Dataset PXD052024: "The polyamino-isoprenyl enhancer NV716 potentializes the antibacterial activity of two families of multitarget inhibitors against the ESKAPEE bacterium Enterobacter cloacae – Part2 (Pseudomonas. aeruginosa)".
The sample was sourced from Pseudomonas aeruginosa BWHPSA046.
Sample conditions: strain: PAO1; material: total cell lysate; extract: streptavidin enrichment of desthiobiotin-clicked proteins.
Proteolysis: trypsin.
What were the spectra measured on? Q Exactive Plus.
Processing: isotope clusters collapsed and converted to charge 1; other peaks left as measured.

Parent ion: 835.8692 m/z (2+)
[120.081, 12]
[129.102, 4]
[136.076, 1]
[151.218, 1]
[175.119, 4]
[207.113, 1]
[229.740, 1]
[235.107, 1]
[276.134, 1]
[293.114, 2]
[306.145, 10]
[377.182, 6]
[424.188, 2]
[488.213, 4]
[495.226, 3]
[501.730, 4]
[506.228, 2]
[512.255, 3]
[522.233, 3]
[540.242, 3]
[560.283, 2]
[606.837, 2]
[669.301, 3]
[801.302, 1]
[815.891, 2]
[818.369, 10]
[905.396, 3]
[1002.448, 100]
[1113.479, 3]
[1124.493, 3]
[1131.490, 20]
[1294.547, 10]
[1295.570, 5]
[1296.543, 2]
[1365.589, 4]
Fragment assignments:
- y1 +R, 175.119
- y7, 818.369
- y8 +S, 905.396
- y9 +P, 1002.448
- y9++, 501.730
- y10 +E, 1131.490
- y11 +Y, 1294.547
- y12 +A, 1365.589
- b3 +TGF, 306.145
- b4 +A, 377.182
- b5 +Y, 540.242
- y10-H2O, 1113.479
- b5-H2O, 522.233
- internal AY-CO, 207.113
- internal AY, 235.107
- internal GFA, 276.134
- internal YE, 293.114
- Imm-F, 120.081
- Imm-Y, 136.076
Peptide: TGFAYEPSPTSNEDR
Match probability: 99%
Formula: C71H103N19O28
Calculated monoisotopic mass: 1669.7220 Da
Precursor error: +1.1 ppm
Matched intensity: 83%
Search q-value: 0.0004
Neutral mass: 1669.724 Da
Stretches of unproven order: T1-F3, P9-D14